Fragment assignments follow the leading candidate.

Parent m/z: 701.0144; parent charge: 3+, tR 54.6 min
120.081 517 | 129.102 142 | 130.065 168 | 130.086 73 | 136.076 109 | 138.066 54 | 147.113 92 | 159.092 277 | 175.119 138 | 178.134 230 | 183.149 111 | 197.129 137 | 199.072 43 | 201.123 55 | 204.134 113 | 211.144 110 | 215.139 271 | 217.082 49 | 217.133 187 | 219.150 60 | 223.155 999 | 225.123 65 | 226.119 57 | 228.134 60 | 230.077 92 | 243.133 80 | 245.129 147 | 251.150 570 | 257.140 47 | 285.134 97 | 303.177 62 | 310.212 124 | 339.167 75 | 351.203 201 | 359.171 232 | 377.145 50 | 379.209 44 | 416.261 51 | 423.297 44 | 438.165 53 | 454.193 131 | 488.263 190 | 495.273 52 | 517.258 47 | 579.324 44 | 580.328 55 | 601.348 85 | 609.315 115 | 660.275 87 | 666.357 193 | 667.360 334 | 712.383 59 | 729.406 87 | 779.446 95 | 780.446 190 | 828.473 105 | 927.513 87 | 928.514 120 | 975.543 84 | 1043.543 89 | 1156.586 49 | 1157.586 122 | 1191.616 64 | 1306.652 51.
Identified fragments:
147.113 y1 +K
204.134 y2 +G
351.203 y3 +F
488.263 y4 +H
601.348 y5 +L
729.406 y6 +Q
828.473 y7 +V
975.543 y8 +F
1191.616 y10 +SE
1306.652 y11 +D
251.150 b2 +HI
495.273 b4 +PF
609.315 b5 +N
129.102 y1-H2O
130.086 y1-NH3
712.383 y6-NH3
223.155 a2
183.149 int. IP-CO
199.072 int. SE-H2O
211.144 int. IP
217.082 int. SE
217.133 int. PF-CO
228.134 int. VQ
245.129 int. PF
257.140 int. HF-CO
285.134 int. HF
359.171 int. PFN
379.209 int. QLH
660.275 int. PFNWD
120.081 immonium F
159.092 immonium W
Interpretation: HIPFNWDSEFVQLHFGK, 99%
Elemental formula: C101H137N25O25
Backbone bonds with an ion: 13 of 16
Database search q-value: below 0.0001
Source protein: Electrogenic aspartate/glutamate antiporter SLC25A13, mitochondrial (Slc25a13, Q9QXX4)
Residues: 124-140
Taxon: Mus musculus

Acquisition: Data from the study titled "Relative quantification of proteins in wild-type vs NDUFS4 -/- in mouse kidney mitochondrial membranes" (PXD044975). Source organism: Mus musculus. The sample was digested using trypsin. These are HCD spectra acquired on Q Exactive HF.